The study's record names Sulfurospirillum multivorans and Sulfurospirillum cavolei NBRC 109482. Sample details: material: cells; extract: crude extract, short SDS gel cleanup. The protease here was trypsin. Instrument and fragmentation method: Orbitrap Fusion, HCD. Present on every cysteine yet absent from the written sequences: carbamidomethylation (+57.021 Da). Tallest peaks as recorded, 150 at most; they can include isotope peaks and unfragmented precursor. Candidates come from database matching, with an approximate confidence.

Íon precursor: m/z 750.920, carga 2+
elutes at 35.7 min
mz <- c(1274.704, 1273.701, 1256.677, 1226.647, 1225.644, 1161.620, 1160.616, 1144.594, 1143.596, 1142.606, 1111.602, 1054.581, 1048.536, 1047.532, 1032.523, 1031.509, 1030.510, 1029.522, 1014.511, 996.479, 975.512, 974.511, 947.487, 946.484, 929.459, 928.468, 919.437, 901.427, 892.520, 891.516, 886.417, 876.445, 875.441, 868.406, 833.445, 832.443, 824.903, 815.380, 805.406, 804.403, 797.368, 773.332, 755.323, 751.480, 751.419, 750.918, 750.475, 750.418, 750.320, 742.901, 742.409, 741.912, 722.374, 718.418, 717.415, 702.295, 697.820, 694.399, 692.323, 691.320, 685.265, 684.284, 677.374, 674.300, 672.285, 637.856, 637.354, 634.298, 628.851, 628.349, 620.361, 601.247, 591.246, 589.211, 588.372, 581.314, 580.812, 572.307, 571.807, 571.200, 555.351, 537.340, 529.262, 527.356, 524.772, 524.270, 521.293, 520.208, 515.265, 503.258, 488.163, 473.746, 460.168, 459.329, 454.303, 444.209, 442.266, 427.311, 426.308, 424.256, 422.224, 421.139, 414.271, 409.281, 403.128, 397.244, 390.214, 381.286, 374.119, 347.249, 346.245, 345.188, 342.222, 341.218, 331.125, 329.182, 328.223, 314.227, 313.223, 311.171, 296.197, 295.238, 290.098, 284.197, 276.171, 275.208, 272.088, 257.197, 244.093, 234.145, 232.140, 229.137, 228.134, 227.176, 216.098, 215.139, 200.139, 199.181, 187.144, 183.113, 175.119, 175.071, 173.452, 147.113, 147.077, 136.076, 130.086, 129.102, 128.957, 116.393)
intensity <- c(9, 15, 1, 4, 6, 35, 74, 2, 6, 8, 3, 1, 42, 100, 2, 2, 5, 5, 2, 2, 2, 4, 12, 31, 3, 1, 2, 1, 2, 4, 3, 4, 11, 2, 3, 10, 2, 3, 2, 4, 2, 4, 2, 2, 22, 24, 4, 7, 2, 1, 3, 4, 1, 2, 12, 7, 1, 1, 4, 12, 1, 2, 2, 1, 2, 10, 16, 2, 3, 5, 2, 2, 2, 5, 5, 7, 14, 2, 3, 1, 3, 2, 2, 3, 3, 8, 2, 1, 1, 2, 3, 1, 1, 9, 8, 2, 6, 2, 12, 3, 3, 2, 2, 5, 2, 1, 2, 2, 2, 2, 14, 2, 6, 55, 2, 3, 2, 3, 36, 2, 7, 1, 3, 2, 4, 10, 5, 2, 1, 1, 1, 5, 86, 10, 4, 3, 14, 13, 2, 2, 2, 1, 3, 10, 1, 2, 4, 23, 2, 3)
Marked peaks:
y9+ 1047.53
b3+ 228.13
y10+ 1160.62
b4+ 341.22
y9+ 13C 1048.54
a4+ 313.22
y10+ 13C 1161.62
y8+ 946.48
precursor++ 750.92
y1-H2O+ 129.10
precursor++ 13C 751.42
y11++ 637.35
y11+ 1273.70
y3+ 346.25
a3+ 200.14
y10++ 580.81
int II-CO 199.18
a5+ 426.31
y8+ 13C 947.49
y6+ 717.42
y1+ 147.11
y11++ 13C 637.86
y2+ 275.21
int II 227.18
y7+ 832.44
y4+ 459.33
y11+ 13C 1274.70
y10-H2O+ 1142.61
y9++ 524.27
b5+ 454.30
y10++ 13C 581.31
int ILTN 442.27
b4+ 13C 342.22
y5+ 588.37
y11-H2O++ 628.35
y9-NH3+ 1030.51
y9-H2O+ 1029.52
b3+ 13C 229.14
precursor-H2O++ 741.91
y1-NH3+ 130.09
int TN 216.10
int LTN 329.18
b6+ 555.35
y11-H2O++ 13C 628.85
y8-NH3+ 929.46
y9++ 13C 524.77
a4+ 13C 314.23
y7+ 13C 833.45
int LT 215.14
precursor-H2O++ 13C 742.41
y10-H2O++ 571.81
int NDEE 488.16
a6+ 527.36
y6+ 13C 718.42
int GII 284.20
b6-H2O+ 537.34
a5+ 13C 427.31
y9-NH3+ 13C 1031.51
int LTND 444.21
y10-H2O++ 13C 572.31
int LTN-H2O 311.17
int DEE 374.12
int LT-CO 187.14
y2-H2O+ 257.20
int TND 331.13
int ILT 328.22
y3+ 13C 347.25
int TNDE 460.17
y11-NH3+ 1256.68
y8++ 473.75
y8-H2O+ 928.47
y9-H2O++ 515.27
Ranked matches:
  GGIILTNDEEIAKK (confidence 70%)
  GGIILTNDEELAKK (confidence 30%)
The I/L forms fit the peaks equally well.
Measured neutral mass: 1499.825 Da
Another precursor seems to contribute: FKNGYGTIVVSTSK (2+, m/z 750.91): y2+ 234.15, b2+ 276.17, b3+ 390.21, y4+ 422.22, y5+ 521.29, y6+ 620.36, y9+ 891.52, y10+ 1054.58, y11+ 1111.60, y12+ 1225.64